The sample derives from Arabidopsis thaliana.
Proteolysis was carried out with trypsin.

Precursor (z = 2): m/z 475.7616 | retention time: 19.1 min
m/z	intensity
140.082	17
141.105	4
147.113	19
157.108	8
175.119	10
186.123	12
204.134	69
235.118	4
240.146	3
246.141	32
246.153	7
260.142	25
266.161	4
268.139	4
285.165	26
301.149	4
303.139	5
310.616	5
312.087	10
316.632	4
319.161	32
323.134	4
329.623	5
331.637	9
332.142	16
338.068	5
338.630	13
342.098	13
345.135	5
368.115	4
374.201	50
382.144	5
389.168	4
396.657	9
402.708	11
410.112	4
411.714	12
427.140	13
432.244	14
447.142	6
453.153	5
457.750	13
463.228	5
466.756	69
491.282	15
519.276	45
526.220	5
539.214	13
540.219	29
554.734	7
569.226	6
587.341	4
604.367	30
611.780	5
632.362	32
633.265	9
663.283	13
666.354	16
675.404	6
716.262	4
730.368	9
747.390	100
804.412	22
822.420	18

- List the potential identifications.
  RQPHLDGK
Estimated probability: 0.99

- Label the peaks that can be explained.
  747.390 -> b6, 466.756 -> precursor-18^2, 204.134 -> y2, 374.201 -> b6^2, 519.276 -> b4, 632.362 -> b5, 319.161 -> y3, 604.367 -> a5, 285.165 -> b2, 260.142 -> b4^2, 804.412 -> b7, 147.113 -> y1, 666.354 -> y6, 491.282 -> a4, 432.244 -> y4, 186.123 -> y2-18, 402.708 -> b7^2, 730.368 -> b6-17, 463.228 -> int(PHLD), 301.149 -> y3-18, 235.118 -> int(PH), 268.139 -> b2-17

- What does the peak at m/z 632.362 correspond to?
  m/z 632.362, ion b5, the first 5 residues (RQPHL), charge 1+.

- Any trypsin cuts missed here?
  1: after R1.

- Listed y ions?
  y1, y2, y3, y4 and y6.